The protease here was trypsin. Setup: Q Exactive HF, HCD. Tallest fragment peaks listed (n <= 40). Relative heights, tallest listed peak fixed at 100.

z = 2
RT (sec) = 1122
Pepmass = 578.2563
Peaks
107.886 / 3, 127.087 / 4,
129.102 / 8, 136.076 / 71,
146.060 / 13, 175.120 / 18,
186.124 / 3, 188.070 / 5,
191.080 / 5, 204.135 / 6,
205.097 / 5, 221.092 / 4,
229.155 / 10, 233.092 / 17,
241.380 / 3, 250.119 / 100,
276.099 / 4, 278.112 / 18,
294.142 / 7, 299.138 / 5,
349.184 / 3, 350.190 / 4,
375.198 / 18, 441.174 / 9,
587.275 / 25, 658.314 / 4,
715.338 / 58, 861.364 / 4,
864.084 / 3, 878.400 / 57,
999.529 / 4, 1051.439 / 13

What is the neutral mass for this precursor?
It comes to 1154.498 Da, via (m/z − 1.00728) × 2.

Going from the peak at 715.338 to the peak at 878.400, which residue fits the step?
For a gap of 163.062, the match is tyrosine (Y), with residue mass 163.063.

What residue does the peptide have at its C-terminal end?
Arginine, i.e. R.

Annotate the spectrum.
175.120 → y1 +R
375.198 → y3 +AE
587.275 → y5 +PD
294.142 → y5(2+)
658.314 → y6 +A
715.338 → y7 +G
878.400 → y8 +Y
278.112 → b2 +NY
441.174 → b3 +Y
861.364 → y8-NH3
250.119 → a2
221.092 → internal YG
136.076 → Imm-Y

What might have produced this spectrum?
{"NYYGAPDAER": "confident"}

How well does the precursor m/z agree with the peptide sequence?
m/z calculated: 578.2569. Resulting error: -1.0 ppm.